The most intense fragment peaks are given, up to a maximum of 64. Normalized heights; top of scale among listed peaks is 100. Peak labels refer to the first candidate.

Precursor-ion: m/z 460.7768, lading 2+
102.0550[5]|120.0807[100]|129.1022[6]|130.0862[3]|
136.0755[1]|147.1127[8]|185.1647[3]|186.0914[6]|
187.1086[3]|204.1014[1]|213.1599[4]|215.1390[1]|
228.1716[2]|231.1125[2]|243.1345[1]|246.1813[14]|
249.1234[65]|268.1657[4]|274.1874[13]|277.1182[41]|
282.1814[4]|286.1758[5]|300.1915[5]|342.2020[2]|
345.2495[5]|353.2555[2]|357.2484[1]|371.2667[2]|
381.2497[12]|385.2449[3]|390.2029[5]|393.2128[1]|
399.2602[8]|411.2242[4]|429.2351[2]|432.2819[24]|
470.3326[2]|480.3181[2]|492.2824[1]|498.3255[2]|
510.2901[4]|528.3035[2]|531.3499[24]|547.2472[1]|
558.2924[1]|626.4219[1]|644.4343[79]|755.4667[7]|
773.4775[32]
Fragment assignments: 120.0807: imm(F), 644.4343: y(6), 249.1234: a(2), 277.1182: b(2), 773.4775: y(7), 531.3499: y(5), 432.2819: y(4), 246.1813: y(2), 147.1127: y(1), 399.2602: internal LVSV, 755.4667: y(7)-H2O, 129.1022: y(1)-H2O, 390.2029: b(3), 345.2495: y(3), 286.1758: internal VSV, 300.1915: internal LVS, 102.0550: imm(E), 213.1599: internal LV, 268.1657: internal VSV-H2O, 282.1814: internal LVS-H2O, 130.0862: y(1)-NH3, 185.1647: internal LV-CO, 187.1086: internal VS, 385.2449: internal VSVV, 228.1716: y(2)-H2O, 429.2351: internal ELVS, 342.2020: internal ELV, 558.2924: b(5)-H2O, 215.1390: internal EL-CO, 626.4219: y(6)-H2O, 243.1345: internal EL
Possible peptides:
* FELVSVVK (99%)
Formula: C44H73N9O12; Calculated monoisotopic mass: 919.5379 Da; Intensity explained: 89%; Backbone bonds with an ion: 7 of 7; Source protein: Uncharacterized protein (Amuc_1099, B2UR40); Observed mass: 919.539 Da; Order not fixed by the main ion series: none

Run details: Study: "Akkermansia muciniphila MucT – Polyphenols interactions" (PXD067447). Origin (species): Akkermansia muciniphila ATCC BAA-835. Recorded for this sample: strain: MucT (ATCC BAA-835); material: cells; medium: basal medium; treatment: vehicle control; time: 21 h. Cleavage enzyme: trypsin. The spectra come from Orbitrap Exploris 480, and fragmentation was by HCD.